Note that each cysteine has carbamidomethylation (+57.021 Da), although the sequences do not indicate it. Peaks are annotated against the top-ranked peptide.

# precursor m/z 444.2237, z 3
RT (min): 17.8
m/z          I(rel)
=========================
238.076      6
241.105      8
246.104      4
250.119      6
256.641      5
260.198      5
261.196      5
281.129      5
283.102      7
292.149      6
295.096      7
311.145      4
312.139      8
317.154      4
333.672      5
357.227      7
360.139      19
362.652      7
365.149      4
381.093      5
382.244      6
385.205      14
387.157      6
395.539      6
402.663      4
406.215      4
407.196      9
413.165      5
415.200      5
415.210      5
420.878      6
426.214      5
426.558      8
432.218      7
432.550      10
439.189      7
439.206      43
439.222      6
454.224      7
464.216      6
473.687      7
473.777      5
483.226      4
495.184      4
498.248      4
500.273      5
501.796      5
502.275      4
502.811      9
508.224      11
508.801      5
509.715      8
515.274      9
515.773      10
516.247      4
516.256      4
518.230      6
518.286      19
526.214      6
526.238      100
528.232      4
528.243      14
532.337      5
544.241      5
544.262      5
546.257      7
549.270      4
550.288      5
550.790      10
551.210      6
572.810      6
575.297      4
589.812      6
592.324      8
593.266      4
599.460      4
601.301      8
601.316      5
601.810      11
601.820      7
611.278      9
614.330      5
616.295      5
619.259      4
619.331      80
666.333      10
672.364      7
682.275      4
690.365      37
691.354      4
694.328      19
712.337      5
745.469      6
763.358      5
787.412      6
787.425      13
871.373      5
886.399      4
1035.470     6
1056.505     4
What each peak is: 260.198 is y2 +LK | 518.286 is y4 +EE | 619.331 is y5 +T | 690.365 is y6 +A | 787.425 is y7 +P | 515.773 is y9 2+ +RS | 572.810 is y10 2+ +N | 601.316 is y11 2+ +G | 544.241 is b5 | 712.337 is b7 +PA | 407.196 is b8 2+ +T | 500.273 is y4-H2O | 672.364 is y6-H2O | 385.205 is y7-H2O 2+ | 283.102 is b3-H2O | 439.206 is b4-H2O | 526.238 is b5-H2O | 694.328 is b7-H2O | 516.256 is a5 | 360.139 is int(TEE) | 528.232 is int(PATEE) | 601.820 is y11 2+ isotope
Proposed sequence: EGNRSPATEELK
P(correct): 0.99
Monoisotopic mass: 1329.6525 Da
Error: -2.4 ppm
Explained intensity: 47%
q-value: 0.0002
From protein: Uncharacterized protein (NEF87_003582, A0ABY6HUU9)
Location: 274-285
Taxon: Candidatus Lokiarchaeum
Neutral mass: 1329.649 Da
Order not fixed by the main ion series: R4-S5, L11-K12

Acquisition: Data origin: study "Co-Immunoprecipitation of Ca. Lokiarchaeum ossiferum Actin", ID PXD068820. In terms of species, the sample is from Candidatus Lokiarchaeum ossiferum. Mild formaldehyde crosslinking, detergent lysis, anti-Lokiactin or IgG magnetic-bead IP; on-bead LysC/trypsin digestion, C18 StageTips; nanoLC (Aurora C18, 60 min gradient) on timsTOF HT in DDA-PASEF mode; FragPipe label-free quantification. Digestion enzyme: trypsin. Acquired on timsTOF HT.